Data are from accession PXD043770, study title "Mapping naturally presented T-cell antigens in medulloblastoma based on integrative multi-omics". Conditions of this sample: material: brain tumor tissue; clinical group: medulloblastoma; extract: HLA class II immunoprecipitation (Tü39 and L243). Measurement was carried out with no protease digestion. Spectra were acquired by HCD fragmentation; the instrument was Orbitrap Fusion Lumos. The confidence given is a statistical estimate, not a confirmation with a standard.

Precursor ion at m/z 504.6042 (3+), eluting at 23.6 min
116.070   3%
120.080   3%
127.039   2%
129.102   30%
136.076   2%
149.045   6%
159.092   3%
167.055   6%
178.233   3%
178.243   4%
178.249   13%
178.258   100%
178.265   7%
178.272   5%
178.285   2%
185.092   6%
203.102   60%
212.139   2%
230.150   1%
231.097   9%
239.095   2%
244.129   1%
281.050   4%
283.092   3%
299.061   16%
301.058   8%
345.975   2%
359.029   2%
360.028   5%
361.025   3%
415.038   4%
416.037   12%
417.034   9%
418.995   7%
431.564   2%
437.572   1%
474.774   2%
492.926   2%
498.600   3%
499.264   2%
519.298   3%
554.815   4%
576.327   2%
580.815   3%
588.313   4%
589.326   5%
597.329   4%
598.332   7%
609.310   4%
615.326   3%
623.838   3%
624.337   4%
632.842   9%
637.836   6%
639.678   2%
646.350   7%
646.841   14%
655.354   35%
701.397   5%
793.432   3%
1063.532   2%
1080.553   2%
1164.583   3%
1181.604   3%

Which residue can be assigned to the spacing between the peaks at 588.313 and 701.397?
The gap amounts to 113.084; the matching residue is leucine or isoleucine (L/I) at residue mass 113.084.

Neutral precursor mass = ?
1510.791 Da, obtained as 3 × (m/z − 1.00728).

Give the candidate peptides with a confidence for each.
KTTWAIKHAASNPS (confident)

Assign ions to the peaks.
159.092 -> W immonium, 185.092 -> y2-H2O, 203.102 -> y2, 212.139 -> b2-H2O, 230.150 -> b2, 474.774 -> b8-H2O++, 498.600 -> precursor-H2O+++, 499.264 -> b4-H2O, 519.298 -> b9++, 554.815 -> b10++, 588.313 -> b5, 589.326 -> b11-H2O++, 598.332 -> b11++, 646.350 -> b12-H2O++, 646.841 -> b12-NH3++, 655.354 -> b12++, 701.397 -> b6, 1164.583 -> y11-NH3, 1181.604 -> y11

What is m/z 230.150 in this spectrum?
Peak m/z 230.150 -> b2: the first 2 residues (KT), charge 1+.